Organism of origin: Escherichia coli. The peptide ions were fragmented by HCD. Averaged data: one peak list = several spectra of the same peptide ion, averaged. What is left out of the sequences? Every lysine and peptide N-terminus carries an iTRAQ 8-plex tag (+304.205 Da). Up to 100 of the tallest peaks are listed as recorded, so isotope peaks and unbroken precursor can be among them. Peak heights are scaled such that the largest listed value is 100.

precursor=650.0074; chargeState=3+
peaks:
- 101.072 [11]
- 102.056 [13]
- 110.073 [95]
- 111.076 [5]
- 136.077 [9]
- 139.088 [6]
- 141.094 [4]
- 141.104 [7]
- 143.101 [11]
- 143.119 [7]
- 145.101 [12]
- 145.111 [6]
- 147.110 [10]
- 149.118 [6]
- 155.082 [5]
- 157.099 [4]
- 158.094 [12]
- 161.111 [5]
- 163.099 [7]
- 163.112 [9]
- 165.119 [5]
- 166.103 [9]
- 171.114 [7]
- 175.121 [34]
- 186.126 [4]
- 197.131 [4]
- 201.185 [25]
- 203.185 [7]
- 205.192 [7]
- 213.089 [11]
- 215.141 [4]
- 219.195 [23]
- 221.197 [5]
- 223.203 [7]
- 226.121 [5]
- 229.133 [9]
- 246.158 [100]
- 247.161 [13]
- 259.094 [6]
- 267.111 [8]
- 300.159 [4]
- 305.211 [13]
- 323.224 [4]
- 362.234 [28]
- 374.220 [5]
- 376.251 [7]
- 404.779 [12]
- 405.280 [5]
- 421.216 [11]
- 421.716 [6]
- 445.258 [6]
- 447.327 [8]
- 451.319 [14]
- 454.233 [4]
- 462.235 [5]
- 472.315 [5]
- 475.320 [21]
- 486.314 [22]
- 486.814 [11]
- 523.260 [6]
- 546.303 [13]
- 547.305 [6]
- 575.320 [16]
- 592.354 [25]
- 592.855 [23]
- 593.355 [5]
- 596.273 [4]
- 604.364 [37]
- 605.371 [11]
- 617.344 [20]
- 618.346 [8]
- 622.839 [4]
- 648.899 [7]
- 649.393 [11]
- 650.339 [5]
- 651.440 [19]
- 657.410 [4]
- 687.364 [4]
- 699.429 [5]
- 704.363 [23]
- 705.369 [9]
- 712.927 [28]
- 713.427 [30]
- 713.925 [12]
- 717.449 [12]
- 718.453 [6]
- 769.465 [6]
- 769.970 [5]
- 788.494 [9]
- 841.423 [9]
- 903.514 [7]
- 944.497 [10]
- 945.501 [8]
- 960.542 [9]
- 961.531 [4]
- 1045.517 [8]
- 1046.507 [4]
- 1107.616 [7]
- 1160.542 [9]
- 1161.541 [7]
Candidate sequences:
* GIELAN[Deamidated]GFHELTDAR (prob. 0.99)
Formula: C78[13C]7H134N23[15N]O28
Monoisotopic mass: 1947.0005 Da
Intensity explained: 50%
Fragment assignments:
m/z 175.121: y1 +R
m/z 246.158: y2 +A
m/z 462.235: y4 +TD
m/z 575.320: y5 +L
m/z 704.363: y6 +E
m/z 841.423: y7 +H
m/z 421.216: y7^2
m/z 1045.517: y9 +GF
m/z 523.260: y9^2
m/z 1160.542: y10 +N[Deamidated]
m/z 362.234: b1 +G
m/z 475.320: b2 +I
m/z 604.364: b3 +E
m/z 717.449: b4 +L
m/z 788.494: b5 +A
m/z 903.514: b6 +N[Deamidated]
m/z 960.542: b7 +G
m/z 1107.616: b8 +F
m/z 622.839: b9^2 +H
m/z 687.364: b10^2 +E
m/z 158.094: y1-NH3
m/z 229.133: y2-NH3
m/z 699.429: b4-H2O
m/z 447.327: a2
m/z 197.131: int. LT-H2O
m/z 215.141: int. LT
m/z 267.111: int. HE
m/z 300.159: int. LAN[Deamidated]
m/z 102.056: imm(E)
m/z 110.073: imm(H)
m/z 305.211: tag ion
m/z 111.076: imm(H)+i
m/z 247.161: y2+i
m/z 421.716: y7^2+i
m/z 605.371: b3+i
m/z 705.369: y6+i
m/z 718.453: b4+i
m/z 961.531: b7+i
m/z 1046.507: y9+i
m/z 1161.541: y10+i